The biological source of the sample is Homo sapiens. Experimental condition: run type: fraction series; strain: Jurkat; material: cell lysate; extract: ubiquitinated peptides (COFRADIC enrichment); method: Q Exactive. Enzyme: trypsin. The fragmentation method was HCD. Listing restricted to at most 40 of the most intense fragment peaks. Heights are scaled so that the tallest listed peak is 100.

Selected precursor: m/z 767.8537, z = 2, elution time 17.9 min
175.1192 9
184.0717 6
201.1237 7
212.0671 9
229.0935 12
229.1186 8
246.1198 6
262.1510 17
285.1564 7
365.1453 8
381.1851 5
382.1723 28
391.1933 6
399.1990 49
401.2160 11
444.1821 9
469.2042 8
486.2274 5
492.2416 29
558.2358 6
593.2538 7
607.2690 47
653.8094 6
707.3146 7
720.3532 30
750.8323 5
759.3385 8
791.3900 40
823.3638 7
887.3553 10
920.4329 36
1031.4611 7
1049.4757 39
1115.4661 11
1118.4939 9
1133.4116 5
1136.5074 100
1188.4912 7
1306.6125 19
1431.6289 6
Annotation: {"175.1192": "y_1", "262.1510": "y_2", "391.1933": "y_3", "492.2416": "y_4", "607.2690": "y_5", "720.3532": "y_6", "791.3900": "y_7", "920.4329": "y_8", "1049.4757": "y_9", "1136.5074": "y_10", "1306.6125": "y_11", "653.8094": "y_11^2+", "229.0935": "b_2", "399.1990": "b_3", "486.2274": "b_4", "1031.4611": "y_9-H2O", "1118.4939": "y_10-H2O", "212.0671": "b_2-NH3", "381.1851": "b_3-H2O", "382.1723": "b_3-NH3", "469.2042": "b_4-NH3", "759.3385": "precursor-NH3^2+", "201.1237": "int ID-CO", "229.1186": "int ID", "285.1564": "int NK(+42.01)"}
Top hit: NNK(+42.01)SEEAIDTESR
Certainty: 98%
Calculated monoisotopic mass: 1533.6907 Da
Mass error: +1.4 ppm
Intensity explained: 83%
Protein: Spindle and kinetochore-associated protein 3 (SKA3, Q8IX90)
Taxon: Homo sapiens
Neutral mass: 1533.693 Da